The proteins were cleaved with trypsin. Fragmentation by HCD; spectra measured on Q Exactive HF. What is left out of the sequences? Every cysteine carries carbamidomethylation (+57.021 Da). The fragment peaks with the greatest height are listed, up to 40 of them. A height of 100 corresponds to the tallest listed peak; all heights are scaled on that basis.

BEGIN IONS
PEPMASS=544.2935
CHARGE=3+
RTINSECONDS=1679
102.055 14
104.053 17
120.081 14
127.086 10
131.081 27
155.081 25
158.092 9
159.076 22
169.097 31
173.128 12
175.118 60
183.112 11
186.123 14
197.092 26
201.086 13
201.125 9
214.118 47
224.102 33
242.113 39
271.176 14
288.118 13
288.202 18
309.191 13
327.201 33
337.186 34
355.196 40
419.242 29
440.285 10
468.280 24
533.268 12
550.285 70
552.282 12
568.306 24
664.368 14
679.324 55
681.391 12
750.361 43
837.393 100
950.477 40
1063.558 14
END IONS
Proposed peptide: VNPGSIILSAEMMLR (secure)
Elemental formula: C70H123N19O21S2; Calculated mass: 1629.8582 Da; Mass error: +0.3 ppm; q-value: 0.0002; Measured neutral mass: 1629.859 Da; Order not shown by the fragments: V1-N2, P3-I6
Peak identities: y1 (175.118), y2 (288.202), y3 (419.242), y4 (550.285), y5 (679.324), y6 (750.361), y7 (837.393), y8 (950.477), y9 (1063.558), b2 (214.118), b6 (568.306), b7 (681.391), y1-NH3 (158.092), y2-NH3 (271.176), b2-NH3 (197.092), b7-NH3 (664.368), a2 (186.123), int. PG-CO (127.086), int. SA-CO (131.081), int. PG (155.081), int. SA (159.076), int. AE (201.086), int. PGS-H2O (224.102), int. PGS (242.113), int. SAE (288.118), int. PGSI (355.196), int. PGSII (468.280), immonium E (102.055), immonium M (104.053)